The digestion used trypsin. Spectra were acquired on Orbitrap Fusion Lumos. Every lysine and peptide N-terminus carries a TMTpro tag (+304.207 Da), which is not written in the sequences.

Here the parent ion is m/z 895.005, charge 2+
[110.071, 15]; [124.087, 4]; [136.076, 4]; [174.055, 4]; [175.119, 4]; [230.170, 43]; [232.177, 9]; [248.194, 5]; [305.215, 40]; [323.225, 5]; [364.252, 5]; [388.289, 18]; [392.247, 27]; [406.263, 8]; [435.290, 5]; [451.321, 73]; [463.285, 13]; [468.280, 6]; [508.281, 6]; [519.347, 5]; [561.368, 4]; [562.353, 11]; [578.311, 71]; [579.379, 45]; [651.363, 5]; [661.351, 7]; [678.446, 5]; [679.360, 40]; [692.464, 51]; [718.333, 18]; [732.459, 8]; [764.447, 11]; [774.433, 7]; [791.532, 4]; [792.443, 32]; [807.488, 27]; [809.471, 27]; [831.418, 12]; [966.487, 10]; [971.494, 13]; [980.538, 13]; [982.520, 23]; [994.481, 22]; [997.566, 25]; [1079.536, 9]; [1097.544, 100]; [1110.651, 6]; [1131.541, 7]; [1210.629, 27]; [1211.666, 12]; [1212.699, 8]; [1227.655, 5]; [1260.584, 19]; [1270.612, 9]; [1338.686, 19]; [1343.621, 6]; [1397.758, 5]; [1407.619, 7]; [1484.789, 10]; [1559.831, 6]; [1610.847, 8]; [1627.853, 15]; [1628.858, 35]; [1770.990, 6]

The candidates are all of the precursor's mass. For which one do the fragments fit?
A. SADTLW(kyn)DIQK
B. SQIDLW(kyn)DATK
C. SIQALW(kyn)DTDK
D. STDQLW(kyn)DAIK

Final answer: A, SADTLW(kyn)DIQK. Matching the b and y ions to the spectrum gives 16 for A, 4 for B, 4 for C and 4 for D.

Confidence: very likely, 90%
Interpreted peaks: 305.215 -> tag ion, 364.252 -> a1+, 392.247 -> b1+, 435.290 -> a2+, 451.321 -> y1+, 463.285 -> b2+, 561.368 -> y2-H2O+, 562.353 -> y2-NH3+, 578.311 -> b3+, 579.379 -> y2+, 651.363 -> a4+, 661.351 -> b4-H2O+, 679.360 -> b4+, 692.464 -> y3+, 764.447 -> a5+, 774.433 -> b5-H2O+, 792.443 -> b5+, 807.488 -> y4+, 980.538 -> y5-NH3+, 982.520 -> b6+, 997.566 -> y5+, 1079.536 -> b7-H2O+, 1097.544 -> b7+, 1110.651 -> y6+, 1210.629 -> b8+, 1338.686 -> b9+, 1397.758 -> y9+